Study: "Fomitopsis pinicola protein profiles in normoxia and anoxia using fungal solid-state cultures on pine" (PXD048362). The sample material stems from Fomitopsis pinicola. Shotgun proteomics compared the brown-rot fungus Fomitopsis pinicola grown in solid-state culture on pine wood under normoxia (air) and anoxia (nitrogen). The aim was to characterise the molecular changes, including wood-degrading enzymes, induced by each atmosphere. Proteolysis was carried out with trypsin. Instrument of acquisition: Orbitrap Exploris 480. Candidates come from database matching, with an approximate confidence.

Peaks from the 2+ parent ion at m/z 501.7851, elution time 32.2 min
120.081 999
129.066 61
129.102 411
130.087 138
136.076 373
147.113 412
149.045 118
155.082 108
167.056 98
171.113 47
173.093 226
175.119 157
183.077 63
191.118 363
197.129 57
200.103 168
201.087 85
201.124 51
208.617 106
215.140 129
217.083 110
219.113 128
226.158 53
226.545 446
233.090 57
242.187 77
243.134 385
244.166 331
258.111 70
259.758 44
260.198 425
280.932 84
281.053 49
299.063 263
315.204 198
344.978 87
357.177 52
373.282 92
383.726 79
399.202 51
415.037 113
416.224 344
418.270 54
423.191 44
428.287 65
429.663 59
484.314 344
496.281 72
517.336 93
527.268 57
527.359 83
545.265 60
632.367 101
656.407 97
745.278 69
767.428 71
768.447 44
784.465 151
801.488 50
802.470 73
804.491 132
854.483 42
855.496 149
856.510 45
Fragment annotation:
120.08	imm(F)
129.10	y1-H2O
130.09	y1-NH3
147.11	y1
191.12	a2
219.11	b2
226.16	y2-H2O
244.17	y2
315.20	y3
357.18	int. QEV
383.73	y7-H2O 2+
428.29	y4
527.36	y5
767.43	y7-NH3
784.47	y7
855.50	y8
Ranked matches:
#1 FAQEVIAPK, probability 0.99
Mods: none | Elemental formula: C47H75N11O13 | Monoisotopic mass: 1001.5546 Da | Mass error: +1.1 ppm | Share of listed intensity explained: 38% | Backbone bonds with an ion: 7 of 8 | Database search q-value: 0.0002 | Source protein: Short/branched chain specific acyl-CoA dehydrogenase, mitochondrial (FOMPIDRAFT_1131568, S8F286) | Protein positions: 56-64 | Precursor neutral mass: 1001.556 Da | Residues the ladder does not order: Q3-E4